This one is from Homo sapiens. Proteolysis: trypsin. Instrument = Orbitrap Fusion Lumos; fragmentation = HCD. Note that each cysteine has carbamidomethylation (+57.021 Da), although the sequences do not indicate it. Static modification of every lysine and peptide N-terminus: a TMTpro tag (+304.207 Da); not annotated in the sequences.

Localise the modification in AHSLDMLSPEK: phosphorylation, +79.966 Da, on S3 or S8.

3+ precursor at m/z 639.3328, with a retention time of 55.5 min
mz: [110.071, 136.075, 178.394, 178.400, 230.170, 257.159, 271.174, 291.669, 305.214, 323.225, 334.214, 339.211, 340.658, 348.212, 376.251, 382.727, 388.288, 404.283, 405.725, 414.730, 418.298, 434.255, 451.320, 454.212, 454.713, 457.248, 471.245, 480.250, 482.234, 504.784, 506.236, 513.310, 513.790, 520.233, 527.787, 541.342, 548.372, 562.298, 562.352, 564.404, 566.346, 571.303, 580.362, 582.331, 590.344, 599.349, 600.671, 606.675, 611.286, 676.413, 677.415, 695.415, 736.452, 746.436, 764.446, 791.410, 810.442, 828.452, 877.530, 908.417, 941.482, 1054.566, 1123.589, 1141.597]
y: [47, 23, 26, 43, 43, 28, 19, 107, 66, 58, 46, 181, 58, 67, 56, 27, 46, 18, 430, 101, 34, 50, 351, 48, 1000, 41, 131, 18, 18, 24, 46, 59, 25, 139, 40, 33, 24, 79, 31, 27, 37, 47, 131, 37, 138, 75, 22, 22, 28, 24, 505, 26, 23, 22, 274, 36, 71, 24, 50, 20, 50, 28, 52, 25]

It sits on S3: AHS[+79.9663]LDMLSPEK. The ion evidence from b5++ at 454.713, b6++ at 520.233 and y4 at 764.446 matches a modified S3 and not a modification on S8.

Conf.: confident, 99%
Assigned peaks: 110.07 (imm H) | 257.16 (b2++) | 291.67 (b3-H3PO4++) | 305.21 (intact tag) | 339.21 (y3++) | 340.66 (b3++) | 348.21 (b4-H3PO4++) | 376.25 (b1) | 382.73 (y4++) | 405.73 (b5-H3PO4++) | 451.32 (y1) | 454.71 (b5++) | 471.25 (b6-H3PO4++) | 504.78 (y6++) | 513.31 (b2) | 520.23 (b6++) | 527.79 (b7-H3PO4++) | 562.30 (y7++) | 562.35 (y2-H2O) | 571.30 (b8-H3PO4++) | 580.36 (y2) | 582.33 (b3-H3PO4) | 606.68 (parent-H3PO4+++) | 611.29 (b8-H2O++) | 677.42 (y3) | 695.42 (b4-H3PO4) | 746.44 (y4-H2O) | 764.45 (y4) | 810.44 (b5-H3PO4) | 877.53 (y5) | 908.42 (b5) | 941.48 (b6-H3PO4) | 1054.57 (b7-H3PO4) | 1123.59 (y7) | 1141.60 (b8-H3PO4)